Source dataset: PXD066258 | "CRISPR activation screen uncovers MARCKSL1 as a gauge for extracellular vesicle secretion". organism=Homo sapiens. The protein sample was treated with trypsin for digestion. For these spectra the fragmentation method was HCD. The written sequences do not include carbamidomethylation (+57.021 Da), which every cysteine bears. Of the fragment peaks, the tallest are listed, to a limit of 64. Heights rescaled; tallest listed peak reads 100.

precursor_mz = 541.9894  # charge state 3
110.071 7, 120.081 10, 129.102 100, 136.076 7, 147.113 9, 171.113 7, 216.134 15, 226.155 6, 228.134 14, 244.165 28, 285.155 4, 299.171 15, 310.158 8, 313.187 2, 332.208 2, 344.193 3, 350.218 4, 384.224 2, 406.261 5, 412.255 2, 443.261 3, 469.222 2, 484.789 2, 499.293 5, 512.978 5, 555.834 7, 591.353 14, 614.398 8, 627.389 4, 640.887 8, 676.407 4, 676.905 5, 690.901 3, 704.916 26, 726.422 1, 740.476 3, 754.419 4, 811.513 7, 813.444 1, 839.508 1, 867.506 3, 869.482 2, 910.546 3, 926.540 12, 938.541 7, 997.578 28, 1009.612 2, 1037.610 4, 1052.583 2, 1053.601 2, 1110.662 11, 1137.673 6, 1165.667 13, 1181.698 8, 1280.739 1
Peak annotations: y1 (147.113), y2 (244.165), y7 (740.476), y8 (811.513), y8++ (406.261), y9 (926.540), y11 (1110.662), y11++ (555.834), y12 (1181.698), y12++ (591.353), y13++ (640.887), y14++ (676.407), y15++ (704.916), y16+++ (512.978), b2 (216.134), b4 (344.193), b5 (443.261), b9 (813.444), b15++ (690.901), y1-H2O (129.102), y2-H2O (226.155), AV internal (171.113), GAV internal (228.134), GAVA internal (299.171), y14++ isotope (676.905)
Likeliest peptide: SKGAVAIADAIRGGLPK
Probability: 0.99
Modified residues: none | Monoisotopic mass: 1622.9468 Da | Error: -0.3 ppm | Explained intensity: 68% | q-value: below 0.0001 | From protein: Ran GTPase-activating protein 1 (RANGAP1, P46060) | Species: Homo sapiens | Order not fixed by the main ion series: I7-A8, I11-L15